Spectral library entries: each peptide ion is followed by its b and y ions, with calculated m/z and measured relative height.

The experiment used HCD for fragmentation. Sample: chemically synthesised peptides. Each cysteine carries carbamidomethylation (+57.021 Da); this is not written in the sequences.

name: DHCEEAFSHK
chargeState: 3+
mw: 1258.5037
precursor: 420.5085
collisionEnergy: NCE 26
ms2:
- productMz: 147.113
  rel_int: 17
  label: "y1"
- productMz: 253.093
  rel_int: 25
  label: "b2"
- productMz: 259.640
  rel_int: 27
  label: "y4^2+"
- productMz: 284.172
  rel_int: 19
  label: "y2"
- productMz: 295.158
  rel_int: 33
  label: "y5^2+"
- productMz: 336.108
  rel_int: 21
  label: "b5^2+"
- productMz: 359.680
  rel_int: 8
  label: "y6^2+"
- productMz: 371.204
  rel_int: 66
  label: "y3"
- productMz: 371.627
  rel_int: 8
  label: "b6^2+"
- productMz: 413.124
  rel_int: 26
  label: "b3"
- productMz: 504.216
  rel_int: 22
  label: "y8^2+"
- productMz: 518.272
  rel_int: 100
  label: "y4"
- productMz: 542.166
  rel_int: 60
  label: "b4"
- productMz: 589.309
  rel_int: 54
  label: "y5"
- productMz: 671.209
  rel_int: 69
  label: "b5"
- productMz: 742.246
  rel_int: 35
  label: "b6"

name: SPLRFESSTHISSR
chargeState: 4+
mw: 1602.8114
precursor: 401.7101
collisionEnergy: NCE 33
ms2:
- productMz: 175.119
  rel_int: 15
  label: "y1"
- productMz: 185.092
  rel_int: 6
  label: "b2"
- productMz: 227.642
  rel_int: 2
  label: "b4^2+"
- productMz: 231.637
  rel_int: 2
  label: "y4^2+"
- productMz: 262.151
  rel_int: 7
  label: "y2"
- productMz: 298.176
  rel_int: 1
  label: "b3"
- productMz: 300.167
  rel_int: 38
  label: "y5^2+"
- productMz: 349.183
  rel_int: 97
  label: "y3"
- productMz: 350.690
  rel_int: 7
  label: "y6^2+"
- productMz: 365.698
  rel_int: 4
  label: "b6^2+"
- productMz: 394.206
  rel_int: 3
  label: "y7^2+"
- productMz: 409.214
  rel_int: 3
  label: "b7^2+"
- productMz: 419.219
  rel_int: 1
  label: "b11^3+"
- productMz: 436.221
  rel_int: 10
  label: "y11^3+"
- productMz: 437.723
  rel_int: 9
  label: "y8^2+"
- productMz: 448.230
  rel_int: 1
  label: "b12^3+"
- productMz: 452.730
  rel_int: 1
  label: "b8^2+"
- productMz: 454.277
  rel_int: 2
  label: "b4"
- productMz: 462.267
  rel_int: 100
  label: "y4"
- productMz: 473.916
  rel_int: 60
  label: "y12^3+"
- productMz: 477.241
  rel_int: 2
  label: "b13^3+"
- productMz: 502.244
  rel_int: 2
  label: "y9^2+"
- productMz: 506.267
  rel_int: 27
  label: "y13^3+"
- productMz: 571.783
  rel_int: 1
  label: "b10^2+"
- productMz: 575.778
  rel_int: 3
  label: "y10^2+"
- productMz: 599.326
  rel_int: 22
  label: "y5"
- productMz: 601.346
  rel_int: 1
  label: "b5"
- productMz: 653.829
  rel_int: 1
  label: "y11^2+"
- productMz: 700.374
  rel_int: 5
  label: "y6"
- productMz: 710.371
  rel_int: 2
  label: "y12^2+"
- productMz: 730.388
  rel_int: 4
  label: "b6"
- productMz: 787.406
  rel_int: 3
  label: "y7"
- productMz: 817.420
  rel_int: 6
  label: "b7"
- productMz: 874.438
  rel_int: 8
  label: "y8"
- productMz: 904.452
  rel_int: 1
  label: "b8"
- productMz: 1003.480
  rel_int: 1
  label: "y9"
- productMz: 1005.500
  rel_int: 2
  label: "b9"
- productMz: 1150.549
  rel_int: 1
  label: "y10"

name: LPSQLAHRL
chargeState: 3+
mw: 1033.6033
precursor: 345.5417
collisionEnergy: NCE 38
ms2:
- productMz: 132.102
  rel_int: 1
  label: "y1"
- productMz: 211.144
  rel_int: 2
  label: "b2"
- productMz: 213.135
  rel_int: 11
  label: "y3^2+"
- productMz: 248.653
  rel_int: 5
  label: "y4^2+"
- productMz: 288.203
  rel_int: 21
  label: "y2"
- productMz: 305.195
  rel_int: 1
  label: "y5^2+"
- productMz: 412.741
  rel_int: 1
  label: "y7^2+"
- productMz: 425.262
  rel_int: 41
  label: "y3"
- productMz: 461.267
  rel_int: 8
  label: "y8^2+"
- productMz: 496.299
  rel_int: 100
  label: "y4"
- productMz: 609.383
  rel_int: 54
  label: "y5"
- productMz: 737.442
  rel_int: 15
  label: "y6"
- productMz: 824.474
  rel_int: 43
  label: "y7"

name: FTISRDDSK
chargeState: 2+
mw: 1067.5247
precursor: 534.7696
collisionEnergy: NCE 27
ms2:
- productMz: 147.113
  rel_int: 9
  label: "y1"
- productMz: 234.145
  rel_int: 97
  label: "y2"
- productMz: 249.123
  rel_int: 17
  label: "b2"
- productMz: 349.172
  rel_int: 10
  label: "y3"
- productMz: 354.170
  rel_int: 1
  label: "y6^2+"
- productMz: 410.712
  rel_int: 11
  label: "y7^2+"
- productMz: 418.201
  rel_int: 1
  label: "b7^2+"
- productMz: 449.239
  rel_int: 1
  label: "b4"
- productMz: 461.235
  rel_int: 17
  label: "y8^2+"
- productMz: 464.199
  rel_int: 2
  label: "y4"
- productMz: 605.341
  rel_int: 1
  label: "b5"
- productMz: 620.300
  rel_int: 2
  label: "y5"
- productMz: 707.332
  rel_int: 17
  label: "y6"
- productMz: 720.367
  rel_int: 11
  label: "b6"
- productMz: 820.416
  rel_int: 30
  label: "y7"
- productMz: 835.394
  rel_int: 100
  label: "b7"
- productMz: 921.464
  rel_int: 10
  label: "y8"
- productMz: 922.427
  rel_int: 13
  label: "b8"

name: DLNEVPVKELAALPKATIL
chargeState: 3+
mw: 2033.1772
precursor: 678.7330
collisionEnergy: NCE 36
ms2:
- productMz: 132.102
  rel_int: 66
  label: "y1"
- productMz: 229.118
  rel_int: 51
  label: "b2"
- productMz: 245.186
  rel_int: 24
  label: "y2"
- productMz: 321.713
  rel_int: 14
  label: "y6^2+"
- productMz: 343.161
  rel_int: 45
  label: "b3"
- productMz: 378.255
  rel_int: 2
  label: "y7^2+"
- productMz: 417.271
  rel_int: 3
  label: "y4"
- productMz: 472.204
  rel_int: 48
  label: "b4"
- productMz: 512.769
  rel_int: 8
  label: "b9^2+"
- productMz: 545.366
  rel_int: 4
  label: "y5"
- productMz: 569.311
  rel_int: 4
  label: "b10^2+"
- productMz: 571.272
  rel_int: 19
  label: "b5"
- productMz: 604.830
  rel_int: 6
  label: "b11^2+"
- productMz: 634.403
  rel_int: 7
  label: "y12^2+"
- productMz: 640.348
  rel_int: 3
  label: "b12^2+"
- productMz: 642.419
  rel_int: 100
  label: "y6"
- productMz: 668.325
  rel_int: 3
  label: "b6"
- productMz: 732.463
  rel_int: 18
  label: "y14^2+"
- productMz: 781.998
  rel_int: 7
  label: "y15^2+"
- productMz: 826.540
  rel_int: 13
  label: "y8"
- productMz: 844.983
  rel_int: 3
  label: "b16^2+"
- productMz: 846.519
  rel_int: 3
  label: "y16^2+"
- productMz: 895.488
  rel_int: 12
  label: "b8"
- productMz: 895.507
  rel_int: 12
  label: "b17^2+"
- productMz: 903.540
  rel_int: 8
  label: "y17^2+"
- productMz: 1024.531
  rel_int: 15
  label: "b9"
- productMz: 1137.615
  rel_int: 4
  label: "b10"
- productMz: 1279.689
  rel_int: 5
  label: "b12"

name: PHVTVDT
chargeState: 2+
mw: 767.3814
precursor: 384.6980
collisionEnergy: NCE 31
ms2:
- productMz: 120.066
  rel_int: 59
  label: "y1"
- productMz: 218.121
  rel_int: 3
  label: "b4^2+"
- productMz: 235.092
  rel_int: 15
  label: "y2"
- productMz: 235.119
  rel_int: 100
  label: "b2"
- productMz: 325.169
  rel_int: 1
  label: "b6^2+"
- productMz: 334.187
  rel_int: 21
  label: "b3"
- productMz: 336.172
  rel_int: 1
  label: "y6^2+"
- productMz: 435.235
  rel_int: 22
  label: "b4"
- productMz: 534.303
  rel_int: 4
  label: "b5"
- productMz: 649.330
  rel_int: 5
  label: "b6"